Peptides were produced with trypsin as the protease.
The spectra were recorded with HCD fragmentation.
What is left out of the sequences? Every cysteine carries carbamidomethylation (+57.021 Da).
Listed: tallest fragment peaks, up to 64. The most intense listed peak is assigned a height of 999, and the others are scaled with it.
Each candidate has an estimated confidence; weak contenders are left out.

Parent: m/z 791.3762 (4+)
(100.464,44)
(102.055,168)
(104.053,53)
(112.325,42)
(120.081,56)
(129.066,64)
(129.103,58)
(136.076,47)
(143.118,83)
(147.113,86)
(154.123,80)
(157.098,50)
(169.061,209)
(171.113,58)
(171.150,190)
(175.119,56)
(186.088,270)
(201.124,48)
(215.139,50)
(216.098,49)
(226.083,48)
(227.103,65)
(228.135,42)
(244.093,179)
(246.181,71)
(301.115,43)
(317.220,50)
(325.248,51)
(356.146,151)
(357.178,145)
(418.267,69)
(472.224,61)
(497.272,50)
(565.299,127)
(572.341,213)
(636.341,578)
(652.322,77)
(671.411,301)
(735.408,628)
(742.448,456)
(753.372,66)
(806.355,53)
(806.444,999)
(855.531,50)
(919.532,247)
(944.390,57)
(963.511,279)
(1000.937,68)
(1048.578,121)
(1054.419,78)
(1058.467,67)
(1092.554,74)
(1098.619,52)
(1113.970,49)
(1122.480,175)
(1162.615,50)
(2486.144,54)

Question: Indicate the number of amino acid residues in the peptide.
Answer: 28 residues in total.

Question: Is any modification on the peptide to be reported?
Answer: Yes. Mods: oxidation on M16 and oxidation on M24.

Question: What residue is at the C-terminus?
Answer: Lysine, i.e. K.

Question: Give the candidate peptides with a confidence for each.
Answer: GQDMETEAHQNKLEEM(ox)INELAVAM(ox)TAVK (highly likely) / GQDM(ox)ETEAHQNKLEEMINELAVAM(ox)TAVK (less likely)
The fragments leave the site open.

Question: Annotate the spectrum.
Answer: imm(E) 102.055 | imm(M) 104.053 | y1-18 129.103 | int. AV-28 143.118 | y1 147.113 | b2-17 169.061 | int. AV 171.113 | b2 186.088 | y4-17^2+ 201.124 | int. QD-28 216.098 | int. IN 228.135 | int. QD 244.093 | y2 246.181 | b3 301.115 | y3 317.220 | int. INE 357.178 | y4 418.267 | y5 565.299 | y6-64 572.341 | y6 636.341 | y7-64 671.411 | y7 735.408 | y8-64 742.448 | b14^2+ 806.355 | y8 806.444 | y9-64 855.531 | y9 919.532 | b16^2+ 944.390 | b17^2+ 1000.937 | y10 1048.578 | y11-64 1098.619 | b19-17^2+ 1113.970 | b19^2+ 1122.480 | y11 1162.615